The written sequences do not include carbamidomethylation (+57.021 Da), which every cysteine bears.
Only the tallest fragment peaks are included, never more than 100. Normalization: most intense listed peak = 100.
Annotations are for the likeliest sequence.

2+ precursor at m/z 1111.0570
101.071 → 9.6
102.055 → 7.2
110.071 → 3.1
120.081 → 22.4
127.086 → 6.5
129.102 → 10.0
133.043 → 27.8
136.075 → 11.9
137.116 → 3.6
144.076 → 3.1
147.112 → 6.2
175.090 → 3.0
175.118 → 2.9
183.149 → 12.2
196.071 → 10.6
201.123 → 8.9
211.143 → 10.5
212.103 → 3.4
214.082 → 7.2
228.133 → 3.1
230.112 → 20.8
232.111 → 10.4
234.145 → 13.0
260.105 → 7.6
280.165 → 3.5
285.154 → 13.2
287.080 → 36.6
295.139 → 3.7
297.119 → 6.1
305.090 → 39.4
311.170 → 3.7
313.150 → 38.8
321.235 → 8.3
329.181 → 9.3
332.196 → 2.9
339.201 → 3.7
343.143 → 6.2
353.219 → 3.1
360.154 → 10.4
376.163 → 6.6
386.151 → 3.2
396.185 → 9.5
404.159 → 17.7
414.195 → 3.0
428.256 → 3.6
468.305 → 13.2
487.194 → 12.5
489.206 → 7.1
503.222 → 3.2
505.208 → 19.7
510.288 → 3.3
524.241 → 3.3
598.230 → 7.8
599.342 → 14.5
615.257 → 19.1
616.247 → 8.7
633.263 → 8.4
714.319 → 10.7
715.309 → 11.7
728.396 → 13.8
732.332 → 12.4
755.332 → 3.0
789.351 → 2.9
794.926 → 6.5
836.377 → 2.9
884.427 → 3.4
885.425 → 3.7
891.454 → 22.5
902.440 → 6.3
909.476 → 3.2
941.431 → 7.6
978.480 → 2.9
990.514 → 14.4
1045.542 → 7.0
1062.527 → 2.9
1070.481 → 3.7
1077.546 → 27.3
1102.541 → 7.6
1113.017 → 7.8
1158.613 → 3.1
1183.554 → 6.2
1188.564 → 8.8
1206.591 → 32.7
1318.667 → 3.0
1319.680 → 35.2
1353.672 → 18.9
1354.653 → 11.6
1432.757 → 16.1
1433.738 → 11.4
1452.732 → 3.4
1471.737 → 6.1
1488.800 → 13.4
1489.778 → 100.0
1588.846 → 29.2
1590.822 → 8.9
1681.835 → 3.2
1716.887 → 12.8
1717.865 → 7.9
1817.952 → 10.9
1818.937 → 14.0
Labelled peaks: y12 (1489.778) | b3 (305.090) | b3-H2O (287.080) | y10 (1319.680) | y9 (1206.591) | y13 (1588.846) | immonium C(cam) (133.043) | y8 (1077.546) | y6 (891.454) | immonium F (120.081) | int. TQ (230.112) | b5 (505.208) | b6-H2O (615.257) | b4 (404.159) | y11 (1432.757) | y4 (599.342) | y7 (990.514) | int. QVG (285.154) | y3 (468.305) | b5-H2O (487.194) | b7 (732.332) | immonium Y (136.075) | b7-NH3 (715.309) | y15 (1817.952) | b7-H2O (714.319) | int. CV-CO (232.111) | immonium Q (101.071) | int. VTQ (329.181) | int. VT (201.123) | b6 (633.263) | y2 (321.235) | int. CV (260.105) | p-NH3^2 (1102.541) | immonium E (102.055) | a4 (376.163) | y13^2 (794.926) | b9 (902.440) | b9-H2O iso1 (885.425) | int. VTQ-H2O (311.170) | y1-H2O (137.116) | b9-H2O (884.427) | int. TQ-H2O (212.103) | b4-H2O (386.151) | y15^2 (909.476) | int. QV (228.133) | b8 (789.351)
ID: GSCVTQVGLLESVYEMFR(+10)K(+8)
How sure: very high, 99%
Mods: a heavy SILAC label on R18 and a heavy SILAC label on K19; Elemental formula: C84[13C]12H155N19[15N]6O30S2; Theoretical neutral mass: 2220.1038 Da; Error: -1.9 ppm; Bond coverage: 14 of 18; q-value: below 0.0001; Species: Homo sapiens; Measured neutral mass: 2220.099 Da; Residues whose order the peaks leave open: G1-C3, Y14-E15, R18-K19

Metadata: Sample source (organism): Homo sapiens. Experimental condition: strain: HEK293T; material: nuclear extract pull-down; extract: mononucleosome pull-down, in-gel digest; bait: H2AK119ub1 mononucleosome and unmodified H2A mononucleosome mixed. For digestion, trypsin was used. Instrument: Q Exactive; fragmentation: HCD.